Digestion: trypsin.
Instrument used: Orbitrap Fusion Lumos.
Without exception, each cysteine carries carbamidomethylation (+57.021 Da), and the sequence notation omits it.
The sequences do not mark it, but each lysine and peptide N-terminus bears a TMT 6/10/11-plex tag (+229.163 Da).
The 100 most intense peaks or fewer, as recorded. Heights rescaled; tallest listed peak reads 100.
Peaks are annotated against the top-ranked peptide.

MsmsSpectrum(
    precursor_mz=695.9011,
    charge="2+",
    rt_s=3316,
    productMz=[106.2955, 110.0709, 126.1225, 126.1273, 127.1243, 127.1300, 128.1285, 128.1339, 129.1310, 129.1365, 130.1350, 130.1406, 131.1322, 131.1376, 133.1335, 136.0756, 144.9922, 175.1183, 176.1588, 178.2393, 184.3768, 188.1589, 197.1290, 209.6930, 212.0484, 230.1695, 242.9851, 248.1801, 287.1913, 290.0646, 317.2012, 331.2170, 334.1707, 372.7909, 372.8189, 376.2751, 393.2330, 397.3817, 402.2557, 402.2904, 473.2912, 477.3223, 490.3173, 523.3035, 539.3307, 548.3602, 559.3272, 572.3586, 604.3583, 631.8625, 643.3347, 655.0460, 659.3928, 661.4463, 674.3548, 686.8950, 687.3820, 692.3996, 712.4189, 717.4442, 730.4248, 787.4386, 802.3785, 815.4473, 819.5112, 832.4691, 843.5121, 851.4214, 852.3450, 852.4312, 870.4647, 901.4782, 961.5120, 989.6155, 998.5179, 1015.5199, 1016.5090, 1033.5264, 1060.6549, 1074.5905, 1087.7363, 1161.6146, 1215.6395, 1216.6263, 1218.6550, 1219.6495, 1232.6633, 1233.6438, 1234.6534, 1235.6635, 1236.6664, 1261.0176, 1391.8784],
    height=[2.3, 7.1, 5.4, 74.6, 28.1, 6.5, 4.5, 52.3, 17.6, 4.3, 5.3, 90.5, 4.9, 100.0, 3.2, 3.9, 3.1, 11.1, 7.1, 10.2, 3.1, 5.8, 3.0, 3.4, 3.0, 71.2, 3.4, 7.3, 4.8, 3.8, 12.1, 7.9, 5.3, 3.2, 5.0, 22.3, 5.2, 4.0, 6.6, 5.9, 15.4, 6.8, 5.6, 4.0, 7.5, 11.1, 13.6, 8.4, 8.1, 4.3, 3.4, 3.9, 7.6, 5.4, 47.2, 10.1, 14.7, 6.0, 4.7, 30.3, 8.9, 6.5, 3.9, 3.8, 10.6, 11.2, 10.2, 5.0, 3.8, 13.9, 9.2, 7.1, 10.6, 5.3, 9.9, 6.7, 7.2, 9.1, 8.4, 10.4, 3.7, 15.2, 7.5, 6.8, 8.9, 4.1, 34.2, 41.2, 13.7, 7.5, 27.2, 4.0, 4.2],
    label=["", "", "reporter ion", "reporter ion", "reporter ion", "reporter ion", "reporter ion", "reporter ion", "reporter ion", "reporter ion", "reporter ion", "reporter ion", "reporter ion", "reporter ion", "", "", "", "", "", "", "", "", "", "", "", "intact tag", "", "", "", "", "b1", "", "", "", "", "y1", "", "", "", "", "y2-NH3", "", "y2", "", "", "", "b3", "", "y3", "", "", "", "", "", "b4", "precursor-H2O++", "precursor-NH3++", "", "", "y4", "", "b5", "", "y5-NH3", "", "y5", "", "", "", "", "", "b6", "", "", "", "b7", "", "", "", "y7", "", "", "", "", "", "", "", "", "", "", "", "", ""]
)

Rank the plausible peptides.
SQ(deam)LDINNK
P(correct): 98%

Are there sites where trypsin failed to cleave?
None were missed.